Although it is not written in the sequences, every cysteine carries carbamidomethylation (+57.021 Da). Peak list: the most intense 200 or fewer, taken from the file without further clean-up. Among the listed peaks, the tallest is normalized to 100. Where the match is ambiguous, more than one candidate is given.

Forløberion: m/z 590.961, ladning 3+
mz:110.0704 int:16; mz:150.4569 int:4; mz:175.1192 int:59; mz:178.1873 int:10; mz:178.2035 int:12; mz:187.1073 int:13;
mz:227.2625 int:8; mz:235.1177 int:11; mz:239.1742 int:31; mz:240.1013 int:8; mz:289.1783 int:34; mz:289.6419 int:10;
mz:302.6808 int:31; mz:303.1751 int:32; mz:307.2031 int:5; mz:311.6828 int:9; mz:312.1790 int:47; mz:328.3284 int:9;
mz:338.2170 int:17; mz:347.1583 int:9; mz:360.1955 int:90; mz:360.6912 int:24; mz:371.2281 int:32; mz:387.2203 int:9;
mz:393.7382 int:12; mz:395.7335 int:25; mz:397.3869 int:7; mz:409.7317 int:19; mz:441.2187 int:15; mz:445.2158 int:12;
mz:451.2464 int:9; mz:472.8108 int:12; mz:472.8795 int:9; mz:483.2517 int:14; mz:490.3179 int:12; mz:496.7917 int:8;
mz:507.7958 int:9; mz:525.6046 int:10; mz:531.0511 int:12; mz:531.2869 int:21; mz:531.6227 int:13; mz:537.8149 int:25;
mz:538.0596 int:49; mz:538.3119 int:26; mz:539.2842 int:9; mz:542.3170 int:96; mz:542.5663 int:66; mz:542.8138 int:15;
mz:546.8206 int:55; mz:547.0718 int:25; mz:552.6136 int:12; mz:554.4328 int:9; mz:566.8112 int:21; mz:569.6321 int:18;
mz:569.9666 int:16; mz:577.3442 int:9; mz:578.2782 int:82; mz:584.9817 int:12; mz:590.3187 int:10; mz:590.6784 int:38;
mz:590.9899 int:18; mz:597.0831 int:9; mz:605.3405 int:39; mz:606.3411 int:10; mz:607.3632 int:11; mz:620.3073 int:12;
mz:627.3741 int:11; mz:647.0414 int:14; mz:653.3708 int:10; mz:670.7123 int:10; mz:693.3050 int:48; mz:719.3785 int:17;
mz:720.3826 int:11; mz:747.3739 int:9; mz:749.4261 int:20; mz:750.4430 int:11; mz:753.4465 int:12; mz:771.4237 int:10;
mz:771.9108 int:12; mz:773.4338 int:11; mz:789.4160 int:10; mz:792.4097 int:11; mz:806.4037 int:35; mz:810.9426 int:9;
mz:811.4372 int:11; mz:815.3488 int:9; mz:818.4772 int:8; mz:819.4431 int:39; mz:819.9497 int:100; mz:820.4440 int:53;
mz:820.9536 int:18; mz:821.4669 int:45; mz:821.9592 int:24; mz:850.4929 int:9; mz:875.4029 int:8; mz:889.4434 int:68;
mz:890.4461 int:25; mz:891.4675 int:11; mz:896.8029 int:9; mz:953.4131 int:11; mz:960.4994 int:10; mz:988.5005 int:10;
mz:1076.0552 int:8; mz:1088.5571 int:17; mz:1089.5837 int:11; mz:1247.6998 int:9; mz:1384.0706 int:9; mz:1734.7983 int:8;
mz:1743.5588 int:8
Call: DVK(+28.03)PHNVM(+15.99)IDHEHR [good, 85%] / anything else [speculative, 15%]
Bond coverage: 10 of 13
Source protein: Casein kinase II subunit alpha (Csnk2a1, Q60737)
Location: 156-169
Species: Mus musculus
Fragment annotation: 360.20 (b6(2+)), 578.28 (y4), 175.12 (y1), 693.31 (y5), 312.18 (y2), 605.34 (b5), 806.40 (y6), 371.23 (b3), 303.18 (b5(2+)), 409.73 (b7(2+)), 569.63 (p-CH4SO(3+)), 719.38 (b6), 110.07 (immonium H), 569.97 (p-CH4SO(3+) 13C), 441.22 (y3), 483.25 (b8(2+)), 187.11 (a2), 720.38 (b6 13C), 953.41 (y7), 606.34 (b5 13C), 988.50 (y8-CH4SO), 289.64 (y4(2+)), 577.34 (a5), 347.16 (y5(2+)), 451.25 (b4-NH3)

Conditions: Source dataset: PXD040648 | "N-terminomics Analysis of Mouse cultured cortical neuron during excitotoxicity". Species: Mus musculus. Experimental condition: strain: C57BL/6; material: primary cortical neurons (embryonic, 7 days in vitro); medium: neurobasal medium with B27; extract: N-terminal peptide enrichment (TAILS); fraction: fraction 2. The protease used was trypsin. Instrument: LTQ Orbitrap (fragmentation by HCD).